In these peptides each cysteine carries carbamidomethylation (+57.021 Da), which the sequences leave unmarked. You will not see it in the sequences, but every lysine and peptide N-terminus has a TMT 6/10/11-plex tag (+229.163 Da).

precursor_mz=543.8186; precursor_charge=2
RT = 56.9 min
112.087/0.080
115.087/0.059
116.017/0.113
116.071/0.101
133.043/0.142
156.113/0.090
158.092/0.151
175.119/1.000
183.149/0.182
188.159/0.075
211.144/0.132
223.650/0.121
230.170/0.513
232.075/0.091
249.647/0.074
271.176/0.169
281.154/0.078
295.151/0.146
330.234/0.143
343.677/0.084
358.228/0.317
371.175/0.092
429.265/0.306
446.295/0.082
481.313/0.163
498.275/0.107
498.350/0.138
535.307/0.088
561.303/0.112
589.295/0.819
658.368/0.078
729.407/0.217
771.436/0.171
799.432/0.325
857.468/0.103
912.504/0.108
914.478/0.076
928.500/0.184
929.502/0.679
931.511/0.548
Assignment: QACPLIR
Match probability: 98%
Mods: only the fixed ones | Molecular formula: C44[13C]4H84N13[15N]O12S | Calculated mass: 1085.6218 Da | Bond coverage: 5 of 6 | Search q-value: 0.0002 | Observed mass: 1085.623 Da
Fragment assignments:
112.087/0.080 [imm R-NH3]
115.087/0.059 [unknown]
116.017/0.113 [unknown]
116.071/0.101 [unknown]
133.043/0.142 [imm C(cam)]
156.113/0.090 [unknown]
158.092/0.151 [y1-NH3]
175.119/1.000 [y1]
183.149/0.182 [PL-CO internal]
188.159/0.075 [unknown]
211.144/0.132 [PL internal]
223.650/0.121 [unknown]
230.170/0.513 [tag ion]
232.075/0.091 [AC internal]
249.647/0.074 [unknown]
271.176/0.169 [y2-NH3]
281.154/0.078 [unknown]
295.151/0.146 [unknown]
330.234/0.143 [a1]
343.677/0.084 [unknown]
358.228/0.317 [b1]
371.175/0.092 [CPL internal]
429.265/0.306 [b2]
446.295/0.082 [unknown]
481.313/0.163 [y4-NH3]
498.275/0.107 [unknown]
498.350/0.138 [unknown]
535.307/0.088 [precursor-NH3++]
561.303/0.112 [a3]
589.295/0.819 [b3]
658.368/0.078 [y5]
729.407/0.217 [y6]
771.436/0.171 [a5]
799.432/0.325 [b5]
857.468/0.103 [unknown]
912.504/0.108 [unknown]
914.478/0.076 [unknown]
928.500/0.184 [unknown]
929.502/0.679 [unknown]
931.511/0.548 [unknown]

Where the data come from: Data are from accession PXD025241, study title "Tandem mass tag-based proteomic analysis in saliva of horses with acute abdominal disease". organism=Equus caballus. The study asks how the salivary proteome of horses changes with acute abdominal disease, to find possible biomarkers. Saliva from diseased horses and healthy horses was labelled with TMT 6-plex and run in multiplexed sets, each containing a pooled internal standard. The sample: material: saliva; mixed conditions: acute abdominal disease and healthy horses with pooled internal standard. The digestion used trypsin. Analysis was carried out on Q Exactive Plus.